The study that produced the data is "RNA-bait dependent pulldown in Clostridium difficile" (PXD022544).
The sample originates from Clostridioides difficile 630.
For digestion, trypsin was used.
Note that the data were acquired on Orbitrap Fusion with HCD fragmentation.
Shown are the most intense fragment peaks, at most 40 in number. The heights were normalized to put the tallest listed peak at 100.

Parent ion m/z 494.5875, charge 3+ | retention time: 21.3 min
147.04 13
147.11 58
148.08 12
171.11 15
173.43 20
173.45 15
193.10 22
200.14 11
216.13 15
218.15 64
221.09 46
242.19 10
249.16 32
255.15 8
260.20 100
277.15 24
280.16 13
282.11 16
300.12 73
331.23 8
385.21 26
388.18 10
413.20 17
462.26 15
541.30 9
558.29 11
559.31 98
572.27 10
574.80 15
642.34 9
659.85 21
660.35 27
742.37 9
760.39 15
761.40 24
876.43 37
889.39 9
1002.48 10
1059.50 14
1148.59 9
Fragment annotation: y1 (147.11); y2 (260.20); y4 (462.26); y5 (559.31); y5^2 (280.16); y6 (660.35); y7 (761.40); y8 (876.43); y11^2 (574.80); y13^2 (659.85); b2 (221.09); y2-H2O (242.19); y5-H2O (541.30); a2 (193.10); int GL (171.11); int SK (216.13); int PSD-H2O (282.11); int PSD (300.12); int GSKD (388.18); int PSDI (413.20)
Plausible peptides:
- YGLGSKDTTPSDIK, secure, 99%
Chemical formula: C64H104N16O24
Calculated monoisotopic mass: 1480.7409 Da
Precursor error: -0.2 ppm
Matched intensity: 66%
Bonds covered: 10 of 13
Protein: Pyruvate:ferredoxin oxidoreductase (pfo, Q183B6)
Position in protein: 362-375
Taxon: Clostridioides difficile
Order taken from the database: G4-K6, S11-D12